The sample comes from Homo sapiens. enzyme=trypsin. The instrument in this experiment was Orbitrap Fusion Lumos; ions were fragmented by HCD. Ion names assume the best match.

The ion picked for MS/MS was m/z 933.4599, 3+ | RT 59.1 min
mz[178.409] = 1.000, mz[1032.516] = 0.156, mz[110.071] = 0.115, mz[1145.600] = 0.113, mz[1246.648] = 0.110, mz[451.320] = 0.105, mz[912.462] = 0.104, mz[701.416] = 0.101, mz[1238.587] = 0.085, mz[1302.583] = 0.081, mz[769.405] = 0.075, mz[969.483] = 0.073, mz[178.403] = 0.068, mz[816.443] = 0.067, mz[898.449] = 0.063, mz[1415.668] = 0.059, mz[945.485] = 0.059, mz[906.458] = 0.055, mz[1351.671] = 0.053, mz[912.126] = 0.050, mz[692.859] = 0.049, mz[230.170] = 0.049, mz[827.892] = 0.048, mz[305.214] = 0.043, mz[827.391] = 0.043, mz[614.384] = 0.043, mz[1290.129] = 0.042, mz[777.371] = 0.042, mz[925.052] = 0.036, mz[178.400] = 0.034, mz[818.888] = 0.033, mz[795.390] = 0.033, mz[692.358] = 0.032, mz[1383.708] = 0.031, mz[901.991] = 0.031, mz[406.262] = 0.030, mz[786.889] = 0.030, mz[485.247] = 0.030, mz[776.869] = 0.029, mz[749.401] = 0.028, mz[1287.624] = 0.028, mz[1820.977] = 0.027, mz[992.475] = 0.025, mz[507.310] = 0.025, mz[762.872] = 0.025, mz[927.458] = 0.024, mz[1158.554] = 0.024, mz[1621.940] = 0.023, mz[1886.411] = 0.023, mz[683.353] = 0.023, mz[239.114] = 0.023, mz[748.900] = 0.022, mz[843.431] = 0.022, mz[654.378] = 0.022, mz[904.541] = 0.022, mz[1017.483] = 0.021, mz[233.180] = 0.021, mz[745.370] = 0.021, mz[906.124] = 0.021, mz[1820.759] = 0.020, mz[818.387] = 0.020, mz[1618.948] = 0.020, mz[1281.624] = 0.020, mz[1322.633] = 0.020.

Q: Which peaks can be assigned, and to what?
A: y1 +K(tmtpro) 451.320; y2 +Y 614.384; y3 +S 701.416; y4 +D 816.443; y5 +E 945.485; y6 +S 1032.516; y7 +L 1145.600; y8 +T 1246.648; y9 +H 1383.708; y9++ 692.358; y10++ +L 748.900; b1 +(tmtpro)-T 406.262; b2 +T 507.310; b3 +F 654.378; b4 +D 769.405; b5 +E 898.449; b6 +A 969.483; b9 +M(ox)AD 1302.583; b10 +L 1415.668; b11++ +H 776.869; b12++ +T 827.391; b14++ +LS 927.458; y9-H2O++ 683.353; b9-CH4SO 1238.587; b10-CH4SO 1351.671; b12-H2O++ 818.387; p-CH4SO+++ 912.126; int(HT) 239.114; Imm-H 110.071; cleaved tag 305.214; y9++ isotope 692.859; y10++ isotope 749.401; b11++ isotope 777.371; b12-H2O++ isotope 818.888; b12++ isotope 827.892; p-CH4SO+++ isotope 912.462

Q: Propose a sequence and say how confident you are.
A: (tmtpro)-TTFDEAM(ox)ADLHTLSEDSYK(tmtpro) 0.99